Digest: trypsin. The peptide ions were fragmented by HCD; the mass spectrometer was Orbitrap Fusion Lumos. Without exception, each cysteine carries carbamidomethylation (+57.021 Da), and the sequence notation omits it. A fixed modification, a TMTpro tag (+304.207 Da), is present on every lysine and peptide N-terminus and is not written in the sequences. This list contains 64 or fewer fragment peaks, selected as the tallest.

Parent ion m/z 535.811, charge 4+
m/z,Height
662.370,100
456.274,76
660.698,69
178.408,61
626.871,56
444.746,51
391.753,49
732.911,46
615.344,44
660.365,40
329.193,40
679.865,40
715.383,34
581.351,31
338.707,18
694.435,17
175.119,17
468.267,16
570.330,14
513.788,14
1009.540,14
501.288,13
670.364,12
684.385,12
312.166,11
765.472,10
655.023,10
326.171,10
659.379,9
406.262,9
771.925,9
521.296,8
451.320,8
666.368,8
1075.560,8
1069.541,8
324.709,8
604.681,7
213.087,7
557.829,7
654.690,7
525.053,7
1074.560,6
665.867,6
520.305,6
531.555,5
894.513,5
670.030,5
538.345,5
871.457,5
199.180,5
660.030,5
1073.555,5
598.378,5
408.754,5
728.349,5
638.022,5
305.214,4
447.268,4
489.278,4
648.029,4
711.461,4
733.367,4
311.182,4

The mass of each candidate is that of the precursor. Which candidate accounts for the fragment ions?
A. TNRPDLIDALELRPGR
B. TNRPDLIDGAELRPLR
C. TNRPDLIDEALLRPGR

C, i.e. TNRPDLIDEALLRPGR. Matching the b and y ions to the spectrum gives 18 for A, 14 for B and 22 for C.

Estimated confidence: 99%
Assignments: 175.119 y1, 213.087 internal PD, 305.214 tag ion, 311.182 y3-H2O, 312.166 y3-NH3, 326.171 internal PDL, 329.193 y3, 338.707 b3²⁺, 391.753 y7²⁺, 406.262 b1, 444.746 b5²⁺, 447.268 y8-H2O²⁺, 456.274 y8²⁺, 468.267 y4-NH3, 501.288 b6²⁺, 513.788 y9²⁺, 520.305 b2, 531.555 p-NH3⁴⁺, 557.829 b7²⁺, 570.330 y10²⁺, 581.351 y5-NH3, 598.378 y5, 604.681 b13³⁺, 615.344 b8²⁺, 626.871 y11²⁺, 659.379 b3-NH3, 679.865 b9²⁺, 684.385 y12²⁺, 694.435 y6-NH3, 711.461 y6, 715.383 b10²⁺, 732.911 y13²⁺, 765.472 y7-NH3, 771.925 b11²⁺, 871.457 b5-NH3, 894.513 y8-NH3, 1009.540 y9-NH3